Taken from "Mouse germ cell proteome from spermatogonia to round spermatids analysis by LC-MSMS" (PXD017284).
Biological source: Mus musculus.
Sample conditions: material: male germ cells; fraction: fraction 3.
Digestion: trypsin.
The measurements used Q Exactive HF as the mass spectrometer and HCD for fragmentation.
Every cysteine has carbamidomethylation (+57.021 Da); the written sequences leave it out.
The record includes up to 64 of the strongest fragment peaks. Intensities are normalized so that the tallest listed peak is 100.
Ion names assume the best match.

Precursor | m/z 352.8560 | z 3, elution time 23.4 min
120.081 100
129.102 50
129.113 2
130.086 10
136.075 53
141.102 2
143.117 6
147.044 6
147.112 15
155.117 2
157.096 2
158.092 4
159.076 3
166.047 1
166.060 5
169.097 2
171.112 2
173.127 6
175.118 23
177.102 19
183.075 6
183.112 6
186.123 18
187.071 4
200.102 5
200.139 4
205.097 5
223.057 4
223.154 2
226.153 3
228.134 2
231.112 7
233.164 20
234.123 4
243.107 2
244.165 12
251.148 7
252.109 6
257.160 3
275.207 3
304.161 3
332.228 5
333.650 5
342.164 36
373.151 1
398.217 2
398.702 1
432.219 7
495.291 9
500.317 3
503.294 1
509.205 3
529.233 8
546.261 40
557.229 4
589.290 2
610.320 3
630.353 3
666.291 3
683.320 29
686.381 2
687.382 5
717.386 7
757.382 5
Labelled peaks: 120.081 -> F immonium, 546.261 -> y4, 342.164 -> y5++, 683.320 -> y5, 175.118 -> y1, 233.164 -> a2, 529.233 -> y4-NH3, 432.219 -> y3, 251.148 -> int. IH, 252.109 -> int. HN, 333.650 -> y5-NH3++, 158.092 -> y1-NH3, 304.161 -> y2, 666.291 -> y5-NH3, 509.205 -> int. HNQE, 129.113 -> R immonium, 398.217 -> int. FIH, 223.154 -> int. IH-CO, 243.107 -> int. NQ, 398.702 -> y6++
Best hit: LFIHNQER
Match confidence: firm
Explained intensity: 49%
Backbone bonds with an ion: 6 of 7
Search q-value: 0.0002
Neutral mass: 1055.546 Da
Order not shown by the fragments: L1-F2